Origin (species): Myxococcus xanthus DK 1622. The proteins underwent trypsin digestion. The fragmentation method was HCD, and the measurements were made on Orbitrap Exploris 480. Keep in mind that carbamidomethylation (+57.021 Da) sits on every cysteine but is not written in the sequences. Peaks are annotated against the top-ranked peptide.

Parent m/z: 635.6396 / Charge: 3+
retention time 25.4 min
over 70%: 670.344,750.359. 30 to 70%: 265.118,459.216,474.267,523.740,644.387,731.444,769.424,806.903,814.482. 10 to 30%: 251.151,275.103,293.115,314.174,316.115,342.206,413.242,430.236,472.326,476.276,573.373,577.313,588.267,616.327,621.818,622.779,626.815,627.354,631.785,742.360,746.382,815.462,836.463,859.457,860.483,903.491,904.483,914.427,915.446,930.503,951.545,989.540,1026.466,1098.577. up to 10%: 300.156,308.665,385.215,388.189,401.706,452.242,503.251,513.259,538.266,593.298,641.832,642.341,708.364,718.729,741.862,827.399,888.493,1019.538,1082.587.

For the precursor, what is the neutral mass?
Applying (m/z − 1.00728) × 3 yields 1903.897 Da.

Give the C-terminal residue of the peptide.
Residue: arginine (R).

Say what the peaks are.
474.267  y4
814.482  y8
951.545  y9
476.276  y9++
1082.587  y10
577.313  y11++
641.832  y12++
670.344  y13++
750.359  y14++
806.903  y15++
293.115  b2
627.354  y6-NH3
314.174  y6-NH3++
275.103  b2-H2O
388.189  b3-H2O
265.118  a2
300.156  int(PTT)
413.242  int(IPTT)

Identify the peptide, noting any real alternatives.
EYLCGEAMHGLGIPTTR
Match confidence: almost certain
Probable second peptide in the scan: HILHDWDEESATAILR/3 at m/z 635.99, with b2 251.151, y4 472.326, y5 573.373, y7 731.444, y8 860.483